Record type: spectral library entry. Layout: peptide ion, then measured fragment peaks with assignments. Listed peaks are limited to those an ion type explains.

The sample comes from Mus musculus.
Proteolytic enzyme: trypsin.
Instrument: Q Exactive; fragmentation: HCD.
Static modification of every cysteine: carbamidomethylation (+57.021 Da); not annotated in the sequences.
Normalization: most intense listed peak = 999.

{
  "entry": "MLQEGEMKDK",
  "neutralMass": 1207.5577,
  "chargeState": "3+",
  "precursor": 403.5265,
  "mz": [84.045, 84.081, 86.097, 88.040, 101.072, 102.056, 104.053, 129.103, 130.087, 147.113, 217.137, 262.140, 465.211, 473.720, 521.277, 707.342, 836.383],
  "abundance": [391, 701, 923, 107, 210, 247, 659, 999, 266, 352, 563, 125, 88, 219, 116, 141, 138],
  "assignment": ["imm. E-H2O", "imm. K-NH3", "imm. L/I", "imm. D", "imm. Q", "imm. E", "imm. M", "y(1)-H2O+", "y(1)-NH3+", "y(1)+", "a(2)+", "y(2)+", "b(8)-H2O++", "y(8)-H2O++", "y(4)+", "y(6)+", "y(7)+"]
}
Confidence: 99%

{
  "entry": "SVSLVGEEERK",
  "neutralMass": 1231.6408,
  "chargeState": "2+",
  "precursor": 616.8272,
  "mz": [86.097, 102.055, 129.102, 130.087, 147.113, 159.113, 173.129, 187.108, 201.123, 256.129, 274.140, 303.214, 369.213, 387.225, 423.719, 432.257, 480.263, 523.778, 561.300, 690.341, 747.363, 846.432, 959.515, 1046.548],
  "abundance": [450, 64, 354, 82, 139, 943, 219, 506, 235, 383, 408, 80, 384, 121, 155, 91, 79, 299, 79, 92, 999, 596, 132, 434],
  "assignment": ["imm. L/I", "imm. E", "y(1)-H2O+", "y(1)-NH3+", "y(1)+", "a(2)+", "internal SL-CO", "b(2)+", "internal SL", "b(3)-H2O+", "b(3)+", "y(2)+", "b(4)-H2O+", "b(4)+", "y(7)++", "y(3)+", "y(8)++", "y(9)++", "y(4)+", "y(5)+", "y(6)+", "y(7)+", "y(8)+", "y(9)+"]
}
Confidence: 99%